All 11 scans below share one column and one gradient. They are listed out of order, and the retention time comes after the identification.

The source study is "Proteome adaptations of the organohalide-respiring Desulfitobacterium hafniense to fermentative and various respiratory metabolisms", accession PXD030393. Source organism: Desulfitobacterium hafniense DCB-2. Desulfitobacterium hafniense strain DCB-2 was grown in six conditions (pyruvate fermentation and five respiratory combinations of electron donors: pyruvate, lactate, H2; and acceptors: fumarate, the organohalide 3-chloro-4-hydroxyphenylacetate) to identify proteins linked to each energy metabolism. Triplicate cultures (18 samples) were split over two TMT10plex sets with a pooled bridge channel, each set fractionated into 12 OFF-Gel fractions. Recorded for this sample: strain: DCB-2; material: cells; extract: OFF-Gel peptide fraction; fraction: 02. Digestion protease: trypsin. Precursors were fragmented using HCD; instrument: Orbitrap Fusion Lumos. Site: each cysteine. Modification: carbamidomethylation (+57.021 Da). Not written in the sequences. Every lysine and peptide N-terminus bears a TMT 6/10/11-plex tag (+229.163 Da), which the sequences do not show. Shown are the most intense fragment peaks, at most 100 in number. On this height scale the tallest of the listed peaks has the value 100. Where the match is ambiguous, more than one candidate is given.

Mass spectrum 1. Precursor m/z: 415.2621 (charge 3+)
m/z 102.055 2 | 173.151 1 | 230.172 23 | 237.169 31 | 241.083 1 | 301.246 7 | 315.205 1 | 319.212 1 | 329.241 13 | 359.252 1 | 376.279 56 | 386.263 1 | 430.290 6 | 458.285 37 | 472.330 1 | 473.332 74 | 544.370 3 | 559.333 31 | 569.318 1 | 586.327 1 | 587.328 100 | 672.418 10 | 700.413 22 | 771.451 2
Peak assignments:
376.279 → y1 +K
473.332 → y2 +P
237.169 → y2²⁺
544.370 → y3 +A
329.241 → b1 +V
458.285 → b2 +E
587.328 → b3 +E
700.413 → b4 +L
771.451 → b5 +A
359.252 → y1-NH3
569.318 → b3-H2O
301.246 → a1
430.290 → a2
559.333 → a3
672.418 → a4
102.055 → immonium E
230.172 → whole tag
Candidate: VEELAPK
Confidence: very high
Recorded at 75.0 min

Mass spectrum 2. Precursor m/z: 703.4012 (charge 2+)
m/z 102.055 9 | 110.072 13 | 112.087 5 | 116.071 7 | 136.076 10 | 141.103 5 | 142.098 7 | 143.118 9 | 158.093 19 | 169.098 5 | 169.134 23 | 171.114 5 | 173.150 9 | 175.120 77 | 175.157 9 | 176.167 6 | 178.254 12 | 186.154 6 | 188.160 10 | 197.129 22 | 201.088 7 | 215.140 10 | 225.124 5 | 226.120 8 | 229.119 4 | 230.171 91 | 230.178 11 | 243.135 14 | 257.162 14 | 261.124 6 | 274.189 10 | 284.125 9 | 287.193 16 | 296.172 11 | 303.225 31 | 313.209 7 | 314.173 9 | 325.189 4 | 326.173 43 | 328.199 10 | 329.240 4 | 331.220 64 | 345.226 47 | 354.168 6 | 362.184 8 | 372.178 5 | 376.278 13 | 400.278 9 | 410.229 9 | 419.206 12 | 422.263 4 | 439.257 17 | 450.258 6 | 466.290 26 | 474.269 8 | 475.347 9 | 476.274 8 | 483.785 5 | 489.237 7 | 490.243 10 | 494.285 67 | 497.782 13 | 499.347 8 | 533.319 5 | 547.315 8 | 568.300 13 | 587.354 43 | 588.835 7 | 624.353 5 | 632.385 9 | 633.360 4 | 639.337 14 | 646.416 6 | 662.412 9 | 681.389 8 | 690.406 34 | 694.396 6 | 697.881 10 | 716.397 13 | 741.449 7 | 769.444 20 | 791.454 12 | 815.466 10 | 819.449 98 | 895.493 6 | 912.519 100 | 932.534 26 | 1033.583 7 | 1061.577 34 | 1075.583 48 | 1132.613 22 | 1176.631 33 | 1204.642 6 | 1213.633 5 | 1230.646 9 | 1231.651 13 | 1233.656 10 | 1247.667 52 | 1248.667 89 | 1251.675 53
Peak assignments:
175.120 → y1 +R
274.189 → y2 +V
345.226 → y3 +A
474.269 → y4 +E
587.354 → y5 +L
716.397 → y6 +E
815.466 → y7 +V
912.519 → y8 +P
1075.583 → y9 +Y
331.220 → b1 +T
494.285 → b2 +Y
690.406 → b4 +PV
819.449 → b5 +E
932.534 → b6 +L
1061.577 → b7 +E
1132.613 → b8 +A
158.093 → y1-NH3
257.162 → y2-NH3
328.199 → y3-NH3
895.493 → y8-NH3
476.274 → b2-H2O
303.225 → a1
466.290 → a2
662.412 → a4
791.454 → a5
1033.583 → a7
694.396 → prec-H2O²⁺
143.118 → int(AV-CO)
169.134 → int(PV-CO)
171.114 → int(AV)
197.129 → int(PV)
201.088 → int(EA)
215.140 → int(EL-CO)
225.124 → int(EL-H2O)
229.119 → int(VE)
243.135 → int(EL)
261.124 → int(YP)
314.173 → int(LEA)
326.173 → int(PVE)
354.168 → int(ELE-H2O)
372.178 → int(ELE)
439.257 → int(PVEL)
489.237 → int(YPVE)
568.300 → int(PVELE)
639.337 → int(PVELEA)
102.055 → immonium E
112.087 → immonium R-NH3
136.076 → immonium Y
230.171 → whole tag
Candidate: TYPVELEAVR
Confidence: very high
Recorded at 83.9 min

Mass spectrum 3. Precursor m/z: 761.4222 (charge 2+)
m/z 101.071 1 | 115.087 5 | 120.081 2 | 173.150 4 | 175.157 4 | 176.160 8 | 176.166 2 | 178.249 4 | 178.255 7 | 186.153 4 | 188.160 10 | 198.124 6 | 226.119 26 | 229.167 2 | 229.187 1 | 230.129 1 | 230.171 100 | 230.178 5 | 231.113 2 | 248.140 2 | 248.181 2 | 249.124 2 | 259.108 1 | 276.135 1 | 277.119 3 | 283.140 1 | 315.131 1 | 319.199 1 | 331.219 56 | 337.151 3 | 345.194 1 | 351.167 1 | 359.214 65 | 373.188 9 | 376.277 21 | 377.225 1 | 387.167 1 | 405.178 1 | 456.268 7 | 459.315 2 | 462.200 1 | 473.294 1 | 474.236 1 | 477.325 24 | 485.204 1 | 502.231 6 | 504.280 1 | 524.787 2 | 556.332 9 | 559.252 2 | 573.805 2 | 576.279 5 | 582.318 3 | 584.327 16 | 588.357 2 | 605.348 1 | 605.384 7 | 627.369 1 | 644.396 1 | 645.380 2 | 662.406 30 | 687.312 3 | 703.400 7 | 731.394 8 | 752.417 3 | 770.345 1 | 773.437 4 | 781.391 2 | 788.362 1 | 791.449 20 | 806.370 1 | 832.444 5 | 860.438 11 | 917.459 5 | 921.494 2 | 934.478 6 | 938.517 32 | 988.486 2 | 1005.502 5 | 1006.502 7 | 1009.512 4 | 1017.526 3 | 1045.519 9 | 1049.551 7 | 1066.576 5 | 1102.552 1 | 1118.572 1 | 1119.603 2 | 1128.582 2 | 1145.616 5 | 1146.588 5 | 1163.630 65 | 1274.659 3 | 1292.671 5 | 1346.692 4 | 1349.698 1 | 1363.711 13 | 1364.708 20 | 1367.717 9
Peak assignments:
376.277 → y1 +K
477.325 → y2 +T
605.384 → y3 +Q
662.406 → y4 +G
791.449 → y5 +E
938.517 → y6 +F
1066.576 → y7 +Q
1163.630 → y8 +P
582.318 → y8²⁺
359.214 → b1 +E
456.268 → b2 +P
584.327 → b3 +Q
731.394 → b4 +F
860.438 → b5 +E
917.459 → b6 +G
1045.519 → b7 +Q
459.315 → y2-H2O
588.357 → y3-NH3
644.396 → y4-H2O
645.380 → y4-NH3
773.437 → y5-H2O
921.494 → y6-NH3
1049.551 → y7-NH3
524.787 → y7-H2O²⁺
1145.616 → y8-H2O
573.805 → y8-NH3²⁺
331.219 → a1
556.332 → a3
703.400 → a4
832.444 → a5
1017.526 → a7
752.417 → prec-H2O²⁺
198.124 → int(PQ-CO)
226.119 → int(PQ)
248.140 → int(QF-CO)
249.124 → int(FE-CO)
259.108 → int(FE-H2O)
276.135 → int(QF)
277.119 → int(FE)
315.131 → int(EGQ)
373.188 → int(PQF)
387.167 → int(QFE-H2O)
405.178 → int(QFE)
462.200 → int(QFEG)
502.231 → int(PQFE)
559.252 → int(PQFEG)
687.312 → int(PQFEGQ)
101.071 → immonium Q
120.081 → immonium F
230.171 → whole tag
Candidate: EPQFEGQTK
Confidence: very high
Recorded at 65.2 min

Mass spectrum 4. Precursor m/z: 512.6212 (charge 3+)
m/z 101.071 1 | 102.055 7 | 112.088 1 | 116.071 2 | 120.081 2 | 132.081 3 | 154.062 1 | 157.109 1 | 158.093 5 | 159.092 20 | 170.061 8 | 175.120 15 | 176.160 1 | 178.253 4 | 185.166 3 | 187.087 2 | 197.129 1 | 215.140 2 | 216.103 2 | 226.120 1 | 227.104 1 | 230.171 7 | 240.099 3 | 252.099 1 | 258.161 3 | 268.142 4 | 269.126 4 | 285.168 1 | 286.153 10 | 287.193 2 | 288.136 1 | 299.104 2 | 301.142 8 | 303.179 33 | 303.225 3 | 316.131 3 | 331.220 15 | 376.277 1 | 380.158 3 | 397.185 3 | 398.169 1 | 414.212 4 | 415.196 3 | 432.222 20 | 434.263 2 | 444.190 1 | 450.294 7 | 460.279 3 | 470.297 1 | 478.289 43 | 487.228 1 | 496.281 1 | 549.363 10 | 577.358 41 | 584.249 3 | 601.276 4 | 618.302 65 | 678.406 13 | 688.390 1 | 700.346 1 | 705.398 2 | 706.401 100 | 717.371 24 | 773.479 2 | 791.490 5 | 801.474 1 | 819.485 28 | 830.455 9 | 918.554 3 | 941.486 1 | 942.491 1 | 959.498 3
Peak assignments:
175.120 → y1 +R
303.179 → y2 +Q
432.222 → y3 +E
618.302 → y4 +W
717.371 → y5 +V
830.455 → y6 +L
959.498 → y7 +E
331.220 → b1 +T
478.289 → b2 +F
577.358 → b3 +V
706.401 → b4 +E
819.485 → b5 +L
918.554 → b6 +V
157.109 → y1-H2O
158.093 → y1-NH3
285.168 → y2-H2O
286.153 → y2-NH3
414.212 → y3-H2O
415.196 → y3-NH3
601.276 → y4-NH3
301.142 → y4-NH3²⁺
700.346 → y5-NH3
941.486 → y7-H2O
460.279 → b2-H2O
688.390 → b4-H2O
801.474 → b5-H2O
303.225 → a1
450.294 → a2
549.363 → a3
678.406 → a4
791.490 → a5
288.136 → int(WE-CO)
316.131 → int(WE)
444.190 → int(WEQ)
101.071 → immonium Q
102.055 → immonium E
112.088 → immonium R-NH3
120.081 → immonium F
159.092 → immonium W
230.171 → whole tag
942.491 → y7-H2O M+1
Candidate: TFVELVWEQR
Confidence: very high
Recorded at 107.9 min

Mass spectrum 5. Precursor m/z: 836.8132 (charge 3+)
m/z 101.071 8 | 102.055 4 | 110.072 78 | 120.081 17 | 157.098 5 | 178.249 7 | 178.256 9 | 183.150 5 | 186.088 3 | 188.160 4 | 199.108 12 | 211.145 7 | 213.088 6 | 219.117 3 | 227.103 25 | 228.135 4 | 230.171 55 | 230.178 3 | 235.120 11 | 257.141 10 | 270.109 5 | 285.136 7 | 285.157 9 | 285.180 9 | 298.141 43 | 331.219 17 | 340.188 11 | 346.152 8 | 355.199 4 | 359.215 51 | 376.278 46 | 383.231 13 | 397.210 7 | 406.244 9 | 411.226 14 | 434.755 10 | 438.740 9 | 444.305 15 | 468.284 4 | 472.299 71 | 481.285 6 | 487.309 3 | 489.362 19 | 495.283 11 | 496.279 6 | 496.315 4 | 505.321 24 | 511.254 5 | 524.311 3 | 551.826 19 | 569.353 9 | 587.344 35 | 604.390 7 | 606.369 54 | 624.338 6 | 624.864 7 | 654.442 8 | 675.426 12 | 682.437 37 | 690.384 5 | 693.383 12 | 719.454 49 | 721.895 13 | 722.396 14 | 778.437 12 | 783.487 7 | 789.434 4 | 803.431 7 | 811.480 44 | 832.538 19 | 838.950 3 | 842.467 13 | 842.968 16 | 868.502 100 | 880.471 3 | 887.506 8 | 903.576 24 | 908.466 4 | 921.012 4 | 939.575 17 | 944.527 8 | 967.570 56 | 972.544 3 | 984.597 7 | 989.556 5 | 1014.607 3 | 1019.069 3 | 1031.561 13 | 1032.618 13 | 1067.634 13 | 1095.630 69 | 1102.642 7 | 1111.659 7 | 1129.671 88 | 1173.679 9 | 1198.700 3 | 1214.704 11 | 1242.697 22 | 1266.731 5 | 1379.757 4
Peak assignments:
376.278 → y1 +K
505.321 → y2 +E
606.369 → y3 +T
719.454 → y4 +L
832.538 → y5 +I
903.576 → y6 +A
1032.618 → y7 +E
1129.671 → y8 +P
1266.731 → y9 +H
1019.069 → y16²⁺
359.215 → b1 +E
472.299 → b2 +L
569.353 → b3 +P
682.437 → b4 +L
811.480 → b5 +E
868.502 → b6 +G
967.570 → b7 +V
1095.630 → b8 +Q
1242.697 → b9 +F
1379.757 → b10 +H
690.384 → b10²⁺
803.431 → b12²⁺ +PE
838.950 → b13²⁺ +A
487.309 → y2-H2O
1014.607 → y7-H2O
1111.659 → y8-H2O
624.864 → y9-H2O²⁺
331.219 → a1
444.305 → a2
654.442 → a4
783.487 → a5
939.575 → a7
1067.634 → a8
1214.704 → a9
157.098 → int(GV)
183.150 → int(LP-CO)
199.108 → int(PE-CO)
211.145 → int(LP)
227.103 → int(PE)
228.135 → int(VQ)
235.120 → int(HP)
257.141 → int(FH-CO)
285.136 → int(FH)
285.157 → int(GVQ)
298.141 → int(PEA)
340.188 → int(PLE)
397.210 → int(PLEG)
411.226 → int(PEAI)
496.279 → int(PLEGV)
524.311 → int(PEAIL)
624.338 → int(PLEGVQ)
101.071 → immonium Q
102.055 → immonium E
110.072 → immonium H
120.081 → immonium F
230.171 → whole tag
Candidate: ELPLEGVQFHPEAILTEK
Confidence: very high
Recorded at 109.9 min

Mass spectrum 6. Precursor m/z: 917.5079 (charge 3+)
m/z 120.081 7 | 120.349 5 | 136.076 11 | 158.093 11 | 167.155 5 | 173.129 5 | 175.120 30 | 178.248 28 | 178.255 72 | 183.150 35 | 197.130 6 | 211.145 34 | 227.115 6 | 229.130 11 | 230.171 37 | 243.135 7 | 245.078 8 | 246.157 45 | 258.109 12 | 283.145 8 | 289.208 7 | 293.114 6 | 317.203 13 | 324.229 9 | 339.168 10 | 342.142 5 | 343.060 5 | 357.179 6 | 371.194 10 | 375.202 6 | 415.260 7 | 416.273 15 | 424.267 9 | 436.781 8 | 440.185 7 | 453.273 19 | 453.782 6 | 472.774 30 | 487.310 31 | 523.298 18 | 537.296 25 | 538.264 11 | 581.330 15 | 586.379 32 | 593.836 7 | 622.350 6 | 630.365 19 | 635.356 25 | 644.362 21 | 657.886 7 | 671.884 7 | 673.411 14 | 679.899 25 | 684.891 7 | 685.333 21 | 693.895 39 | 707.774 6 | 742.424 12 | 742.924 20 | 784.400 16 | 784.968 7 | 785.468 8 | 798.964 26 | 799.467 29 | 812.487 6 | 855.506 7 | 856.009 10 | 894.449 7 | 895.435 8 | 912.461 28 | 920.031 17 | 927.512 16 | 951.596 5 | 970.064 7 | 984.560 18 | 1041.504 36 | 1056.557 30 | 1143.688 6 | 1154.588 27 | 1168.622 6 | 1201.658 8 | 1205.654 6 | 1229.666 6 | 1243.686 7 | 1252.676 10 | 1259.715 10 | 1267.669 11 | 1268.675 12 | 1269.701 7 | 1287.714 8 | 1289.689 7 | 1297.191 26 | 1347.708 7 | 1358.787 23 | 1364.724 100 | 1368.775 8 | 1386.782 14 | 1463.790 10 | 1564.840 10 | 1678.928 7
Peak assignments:
175.120 → y1 +R
246.157 → y2 +A
375.202 → y3 +E
538.264 → y4 +Y
685.333 → y5 +F
784.400 → y6 +V
912.461 → y7 +Q
1041.504 → y8 +E
1154.588 → y9 +I
1267.669 → y10 +L
1364.724 → y11 +P
1463.790 → y12 +V
1564.840 → y13 +T
317.203 → b1 +S
416.273 → b2 +V
487.310 → b3 +A
586.379 → b4 +V
673.411 → b5 +S
415.260 → b6²⁺ +R
472.774 → b7²⁺ +D
537.296 → b8²⁺ +E
593.836 → b9²⁺ +L
1287.714 → b10 +T
644.362 → b10²⁺
1386.782 → b11 +V
693.895 → b11²⁺
742.424 → b12²⁺ +P
798.964 → b13²⁺ +L
855.506 → b14²⁺ +I
920.031 → b15²⁺ +E
158.093 → y1-NH3
229.130 → y2-NH3
894.449 → y7-H2O
895.435 → y7-NH3
1347.708 → y11-NH3
812.487 → b6-NH3
927.512 → b7-NH3
1056.557 → b8-NH3
1269.701 → b10-H2O
635.356 → b10-H2O²⁺
1368.775 → b11-H2O
684.891 → b11-H2O²⁺
289.208 → a1
1259.715 → a10
1358.787 → a11
183.150 → int(PL-CO)
197.130 → int(VP)
211.145 → int(PL)
243.135 → int(EL)
245.078 → int(DE)
258.109 → int(EQ)
293.114 → int(YE)
324.229 → int(PLI)
339.168 → int(EQV-H2O)
357.179 → int(EQV)
371.194 → int(IEQ)
440.185 → int(FYE)
453.273 → int(PLIE)
581.330 → int(PLIEQ)
120.081 → immonium F
136.076 → immonium Y
230.171 → whole tag
742.924 → b12²⁺ M+1
799.467 → b13²⁺ M+1
856.009 → b14²⁺ M+1
1268.675 → y10 M+1
Candidate: SVAVSRDELTVPLIEQVFYEAR
Confidence: very high
Recorded at 118.3 min

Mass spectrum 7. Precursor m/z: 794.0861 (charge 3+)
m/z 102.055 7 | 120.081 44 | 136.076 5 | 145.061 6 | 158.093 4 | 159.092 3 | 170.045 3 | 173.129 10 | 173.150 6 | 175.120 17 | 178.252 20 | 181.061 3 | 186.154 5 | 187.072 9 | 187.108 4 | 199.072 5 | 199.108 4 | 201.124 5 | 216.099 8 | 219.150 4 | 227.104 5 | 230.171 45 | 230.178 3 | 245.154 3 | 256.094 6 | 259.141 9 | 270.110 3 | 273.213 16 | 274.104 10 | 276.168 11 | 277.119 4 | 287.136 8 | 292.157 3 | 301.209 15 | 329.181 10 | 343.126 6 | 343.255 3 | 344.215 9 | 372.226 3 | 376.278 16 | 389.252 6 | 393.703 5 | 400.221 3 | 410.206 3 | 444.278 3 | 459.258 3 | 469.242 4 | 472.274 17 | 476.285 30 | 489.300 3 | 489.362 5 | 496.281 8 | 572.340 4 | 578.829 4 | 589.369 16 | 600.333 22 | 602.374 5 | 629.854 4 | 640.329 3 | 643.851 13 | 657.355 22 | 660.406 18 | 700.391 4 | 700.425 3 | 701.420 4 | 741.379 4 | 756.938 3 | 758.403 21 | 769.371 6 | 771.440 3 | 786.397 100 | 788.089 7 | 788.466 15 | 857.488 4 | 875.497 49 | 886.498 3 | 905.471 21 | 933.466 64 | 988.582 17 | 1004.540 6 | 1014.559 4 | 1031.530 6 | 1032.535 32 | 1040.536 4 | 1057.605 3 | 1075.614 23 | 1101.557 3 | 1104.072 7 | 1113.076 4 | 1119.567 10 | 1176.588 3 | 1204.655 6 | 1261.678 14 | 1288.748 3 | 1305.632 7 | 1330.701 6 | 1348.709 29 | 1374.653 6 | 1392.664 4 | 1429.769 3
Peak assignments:
175.120 → y1 +R
276.168 → y2 +T
389.252 → y3 +I
476.285 → y4 +S
589.369 → y5 +L
660.406 → y6 +A
788.466 → y7 +Q
875.497 → y8 +S
988.582 → y9 +L
1075.614 → y10 +S
1204.655 → y11 +E
1261.678 → y12 +G
1348.709 → y13 +S
344.215 → b1 +N
472.274 → b2 +Q
600.333 → b3 +Q
657.355 → b4 +G
786.397 → b5 +E
933.466 → b6 +F
1032.535 → b7 +V
1119.567 → b8 +S
1176.588 → b9 +G
1305.632 → b10 +E
1392.664 → b11 +S
158.093 → y1-NH3
259.141 → y2-NH3
372.226 → y3-NH3
459.258 → y4-NH3
771.440 → y7-NH3
857.488 → y8-H2O
1057.605 → y10-H2O
1330.701 → y13-H2O
1429.769 → y14-H2O
640.329 → b4-NH3
769.371 → b5-NH3
1101.557 → b8-H2O
1374.653 → b11-H2O
444.278 → a2
572.340 → a3
758.403 → a5
905.471 → a6
1004.540 → a7
145.061 → int(SG)
173.129 → int(SL-CO)
187.072 → int(GE)
187.108 → int(VS)
201.124 → int(SL)
216.099 → int(SQ)
256.094 → int(SGE-H2O)
274.104 → int(SGE)
277.119 → int(EF)
287.136 → int(SQA)
329.181 → int(LSQ)
400.221 → int(LSQA)
102.055 → immonium E
120.081 → immonium F
230.171 → whole tag
Candidate: NQQGEFVSGESLSQALSITR
Confidence: very high
Recorded at 98.5 min

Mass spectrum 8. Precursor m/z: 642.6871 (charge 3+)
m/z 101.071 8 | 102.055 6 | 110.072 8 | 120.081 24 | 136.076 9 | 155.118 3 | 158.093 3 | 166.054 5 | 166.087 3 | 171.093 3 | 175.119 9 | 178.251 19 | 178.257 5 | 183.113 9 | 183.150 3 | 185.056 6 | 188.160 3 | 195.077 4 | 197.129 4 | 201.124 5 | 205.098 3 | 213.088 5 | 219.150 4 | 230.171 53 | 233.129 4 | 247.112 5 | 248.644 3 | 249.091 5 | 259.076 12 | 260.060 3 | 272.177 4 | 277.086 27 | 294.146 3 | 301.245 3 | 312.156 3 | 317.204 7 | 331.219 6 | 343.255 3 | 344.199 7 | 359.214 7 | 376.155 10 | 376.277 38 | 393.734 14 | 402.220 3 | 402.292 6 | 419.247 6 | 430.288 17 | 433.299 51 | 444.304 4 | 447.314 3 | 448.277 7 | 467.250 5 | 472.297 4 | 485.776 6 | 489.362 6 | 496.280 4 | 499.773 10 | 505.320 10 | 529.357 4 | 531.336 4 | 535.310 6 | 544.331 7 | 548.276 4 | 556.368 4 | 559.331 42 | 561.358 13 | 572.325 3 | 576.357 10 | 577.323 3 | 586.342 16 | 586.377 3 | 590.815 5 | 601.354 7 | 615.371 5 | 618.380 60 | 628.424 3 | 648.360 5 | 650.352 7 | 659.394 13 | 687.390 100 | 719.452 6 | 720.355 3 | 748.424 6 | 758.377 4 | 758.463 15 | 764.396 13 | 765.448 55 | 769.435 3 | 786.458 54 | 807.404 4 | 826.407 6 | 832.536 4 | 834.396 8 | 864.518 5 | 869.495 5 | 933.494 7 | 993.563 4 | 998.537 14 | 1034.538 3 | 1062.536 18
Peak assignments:
376.277 → y1 +K
433.299 → y2 +G
561.358 → y3 +Q
618.380 → y4 +G
765.448 → y5 +F
864.518 → y6 +V
993.563 → y7 +E
317.204 → b1 +S
430.288 → b2 +I
559.331 → b3 +E
687.390 → b4 +Q
786.458 → b5 +V
933.494 → b6 +M[Oxidation]
1062.536 → b7 +E
544.331 → y3-NH3
601.354 → y4-NH3
748.424 → y5-NH3
769.435 → b5-NH3
869.495 → b6-CH4SO
998.537 → b7-CH4SO
402.292 → a2
531.336 → a3
659.394 → a4
758.463 → a5
1034.538 → a7
205.098 → int(FG)
247.112 → int(VM[Oxidation])
249.091 → int(M[Oxidation]E-CO)
259.076 → int(M[Oxidation]E-H2O)
277.086 → int(M[Oxidation]E)
376.155 → int(VM[Oxidation]E)
101.071 → immonium Q
102.055 → immonium E
120.081 → immonium F
230.171 → whole tag
Candidate: SIEQVM[Oxidation]EVFGQGK
Confidence: very high
Recorded at 95.9 min

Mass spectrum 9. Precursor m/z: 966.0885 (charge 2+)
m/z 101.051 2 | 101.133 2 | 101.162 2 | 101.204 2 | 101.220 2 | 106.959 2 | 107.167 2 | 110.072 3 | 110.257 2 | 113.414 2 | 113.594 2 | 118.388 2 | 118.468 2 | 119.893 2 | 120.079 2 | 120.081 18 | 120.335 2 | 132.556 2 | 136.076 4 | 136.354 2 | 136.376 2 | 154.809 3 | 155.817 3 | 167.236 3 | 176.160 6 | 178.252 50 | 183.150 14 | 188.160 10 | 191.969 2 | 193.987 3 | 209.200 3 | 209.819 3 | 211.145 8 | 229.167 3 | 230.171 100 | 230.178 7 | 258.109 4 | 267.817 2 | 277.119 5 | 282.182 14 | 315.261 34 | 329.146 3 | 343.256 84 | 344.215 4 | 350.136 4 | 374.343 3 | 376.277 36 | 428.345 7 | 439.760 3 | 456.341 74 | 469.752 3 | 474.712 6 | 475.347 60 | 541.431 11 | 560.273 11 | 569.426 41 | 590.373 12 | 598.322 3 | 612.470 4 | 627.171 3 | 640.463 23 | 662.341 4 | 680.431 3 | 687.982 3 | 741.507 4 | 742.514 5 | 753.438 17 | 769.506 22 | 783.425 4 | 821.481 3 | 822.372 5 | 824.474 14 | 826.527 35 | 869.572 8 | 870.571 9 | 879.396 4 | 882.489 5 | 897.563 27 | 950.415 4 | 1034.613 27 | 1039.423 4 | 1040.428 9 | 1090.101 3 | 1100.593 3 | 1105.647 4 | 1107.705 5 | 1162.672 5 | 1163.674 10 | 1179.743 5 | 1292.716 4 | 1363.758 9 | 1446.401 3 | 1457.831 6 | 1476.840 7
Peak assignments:
376.277 → y1 +K
475.347 → y2 +V
590.373 → y3 +D
753.438 → y4 +Y
824.474 → y5 +A
1034.613 → y7 +PI
1105.647 → y8 +A
1162.672 → y9 +G
343.256 → b1 +L
456.341 → b2 +L
569.426 → b3 +L
640.463 → b4 +A
769.506 → b5 +E
826.527 → b6 +G
897.563 → b7 +A
1107.705 → b9 +PI
1457.831 → y12-H2O
315.261 → a1
428.345 → a2
541.431 → a3
612.470 → a4
741.507 → a5
869.572 → a7
183.150 → int(PI-CO)
211.145 → int(PI)
258.109 → int(AEG)
282.182 → int(API)
329.146 → int(AEGA)
350.136 → int(AYD)
560.273 → int(PIAYD)
136.076 → immonium Y
230.171 → whole tag
870.571 → a7 M+1
Candidate: LLLAEGAPIAYDVK
Confidence: very high
Recorded at 111.5 min

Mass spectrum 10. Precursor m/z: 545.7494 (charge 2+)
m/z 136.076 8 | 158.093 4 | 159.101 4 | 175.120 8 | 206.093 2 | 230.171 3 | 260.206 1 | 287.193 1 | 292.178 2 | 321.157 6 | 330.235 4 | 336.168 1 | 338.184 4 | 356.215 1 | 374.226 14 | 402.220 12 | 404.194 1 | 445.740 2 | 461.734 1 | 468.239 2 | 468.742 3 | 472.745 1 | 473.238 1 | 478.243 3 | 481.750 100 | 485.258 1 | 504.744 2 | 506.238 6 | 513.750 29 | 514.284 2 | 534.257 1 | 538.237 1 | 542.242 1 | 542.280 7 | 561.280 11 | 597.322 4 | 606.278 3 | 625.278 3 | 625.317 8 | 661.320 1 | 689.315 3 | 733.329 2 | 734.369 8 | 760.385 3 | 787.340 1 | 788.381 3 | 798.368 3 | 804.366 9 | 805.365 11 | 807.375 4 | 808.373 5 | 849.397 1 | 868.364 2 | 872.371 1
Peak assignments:
175.120 → y1 +R
338.184 → y2 +Y
542.242 → y4 +GM[Oxidation]
287.193 → b1 +G
402.220 → b2 +D
606.278 → b4 +M[Oxidation]G
158.093 → y1-NH3
321.157 → y2-NH3
478.243 → y4-CH4SO
625.278 → y5-CH4SO
485.258 → b3-CH4SO
542.280 → b4-CH4SO
689.315 → b5-CH4SO
374.226 → a2
513.750 → prec-CH4SO²⁺
136.076 → immonium Y
230.171 → whole tag
Candidate: GDM[Oxidation]GM[Oxidation]YR
Confidence: very high
Recorded at 39.9 min

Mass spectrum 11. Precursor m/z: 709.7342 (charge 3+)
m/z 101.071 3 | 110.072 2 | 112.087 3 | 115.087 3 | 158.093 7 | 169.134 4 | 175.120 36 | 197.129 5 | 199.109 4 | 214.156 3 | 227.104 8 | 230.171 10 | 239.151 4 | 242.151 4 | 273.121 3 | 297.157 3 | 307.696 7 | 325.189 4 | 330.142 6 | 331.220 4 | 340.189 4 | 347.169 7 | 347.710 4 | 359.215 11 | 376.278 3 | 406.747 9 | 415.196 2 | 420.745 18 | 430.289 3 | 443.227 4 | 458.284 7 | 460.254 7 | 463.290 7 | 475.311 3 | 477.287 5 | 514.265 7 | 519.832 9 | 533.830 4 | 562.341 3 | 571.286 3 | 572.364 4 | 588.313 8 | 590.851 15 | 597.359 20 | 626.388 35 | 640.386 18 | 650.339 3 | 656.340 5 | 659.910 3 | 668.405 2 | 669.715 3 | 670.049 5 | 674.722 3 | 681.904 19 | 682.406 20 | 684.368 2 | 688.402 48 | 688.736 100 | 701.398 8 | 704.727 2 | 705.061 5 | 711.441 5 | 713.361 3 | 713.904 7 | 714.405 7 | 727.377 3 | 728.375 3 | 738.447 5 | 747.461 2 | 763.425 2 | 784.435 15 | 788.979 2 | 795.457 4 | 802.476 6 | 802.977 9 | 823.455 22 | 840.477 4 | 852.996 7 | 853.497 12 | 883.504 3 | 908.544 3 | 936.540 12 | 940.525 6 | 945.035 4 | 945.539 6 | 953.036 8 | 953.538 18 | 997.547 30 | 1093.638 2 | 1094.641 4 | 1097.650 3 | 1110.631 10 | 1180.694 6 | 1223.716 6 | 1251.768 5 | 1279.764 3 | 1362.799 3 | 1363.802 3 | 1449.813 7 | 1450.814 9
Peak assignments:
175.120 → y1 +R
347.169 → y3 +GD
460.254 → y4 +I
588.313 → y5 +Q
701.398 → y6 +I
359.215 → b1 +E
458.284 → b2 +V
307.696 → b3²⁺ +R
711.441 → b4 +P
840.477 → b5 +E
420.745 → b5²⁺
477.287 → b6²⁺ +L
533.830 → b7²⁺ +I
562.341 → b8²⁺ +G
1180.694 → b9 +G
590.851 → b9²⁺
1279.764 → b10 +V
640.386 → b10²⁺
713.904 → b11²⁺ +M[Oxidation]
158.093 → y1-NH3
273.121 → y2-NH3
330.142 → y3-NH3
443.227 → y4-NH3
571.286 → y5-NH3
684.368 → y6-NH3
784.435 → y7-CH4SO
883.504 → y8-CH4SO
940.525 → y9-CH4SO
997.547 → y10-CH4SO
1110.631 → y11-CH4SO
1223.716 → y12-CH4SO
1449.813 → y14-CH4SO
597.359 → b3-NH3
347.710 → b4-NH3²⁺
823.455 → b5-NH3
936.540 → b6-NH3
1362.799 → b11-CH4SO
331.220 → a1
430.289 → a2
1251.768 → a10
688.402 → prec-CH4SO³⁺
340.189 → int(PEL)
101.071 → immonium Q
112.087 → immonium R-NH3
230.171 → whole tag
688.736 → prec-CH4SO³⁺ M+1
714.405 → b11²⁺ M+1
1363.802 → b11-CH4SO M+1
1450.814 → y14-CH4SO M+1
Candidate: EVRPELIGGVM[Oxidation]IQIGDR
Confidence: very high
Recorded at 91.8 min